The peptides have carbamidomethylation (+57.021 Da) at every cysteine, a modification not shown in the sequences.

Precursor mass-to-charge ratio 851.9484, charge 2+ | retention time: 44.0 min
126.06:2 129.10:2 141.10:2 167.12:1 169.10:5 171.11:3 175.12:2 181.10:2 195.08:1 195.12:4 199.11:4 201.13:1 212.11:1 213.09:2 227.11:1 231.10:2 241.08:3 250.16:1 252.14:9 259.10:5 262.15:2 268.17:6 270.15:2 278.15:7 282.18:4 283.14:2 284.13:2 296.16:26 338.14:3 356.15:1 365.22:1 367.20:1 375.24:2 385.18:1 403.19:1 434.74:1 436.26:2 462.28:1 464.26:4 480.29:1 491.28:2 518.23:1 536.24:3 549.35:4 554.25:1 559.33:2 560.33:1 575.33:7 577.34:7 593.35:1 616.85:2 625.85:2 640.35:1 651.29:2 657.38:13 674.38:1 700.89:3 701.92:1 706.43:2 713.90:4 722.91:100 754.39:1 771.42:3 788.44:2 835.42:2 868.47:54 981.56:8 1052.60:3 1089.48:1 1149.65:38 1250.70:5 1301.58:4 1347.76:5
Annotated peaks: 175.12 y1 +R, 262.15 y2 +S, 375.24 y3 +L, 560.33 y5 +GQ, 657.38 y6 +P, 771.42 y7 +N, 868.47 y8 +P, 434.74 y8²⁺, 981.56 y9 +L, 491.28 y9²⁺, 1052.60 y10 +A, 1149.65 y11 +P, 575.33 y11²⁺, 1250.70 y12 +T, 625.85 y12²⁺, 1347.76 y13 +P, 674.38 y13²⁺, 722.91 y14²⁺ +P, 259.10 b2 +EE, 356.15 b3 +P, 554.25 b5 +PT, 835.42 b8 +PAL, 640.35 y6-NH3, 754.39 y7-NH3, 616.85 y12-H2O²⁺, 713.90 y14-H2O²⁺, 241.08 b2-H2O, 338.14 b3-H2O, 536.24 b5-H2O, 231.10 a2, 141.10 internal PA-CO, 167.12 internal PP-CO, 169.10 internal PA, 171.11 internal PT-CO, 181.10 internal PT-H2O, 195.12 internal PP, 199.11 internal PT, 201.13 internal LS, 212.11 internal PN, 227.11 internal EP, 252.14 internal TPA-H2O, 270.15 internal TPA, 278.15 internal PPT-H2O, 282.18 internal PAL, 283.14 internal PGQ, 296.16 internal PPT, 367.20 internal PTPA, 464.26 internal PPTPA, 480.29 internal PTPAL, 577.34 internal PPTPAL
Peptide: EEPPTPALPNPGQLSR
Confidence in the match: 0.99
Other contenders: -
Modified residues: none | Intensity explained: 89% | Cleavages seen: 13 of 15 | Source protein: Pleckstrin homology domain-containing family O member 1 (PLEKHO1, Q53GL0) | Position in protein: 292-307 | Species: Homo sapiens | Observed mass: 1701.882 Da | Stretches of unproven order: G12-Q13

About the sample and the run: Organism(s): Homo sapiens. The fragmentation method was HCD.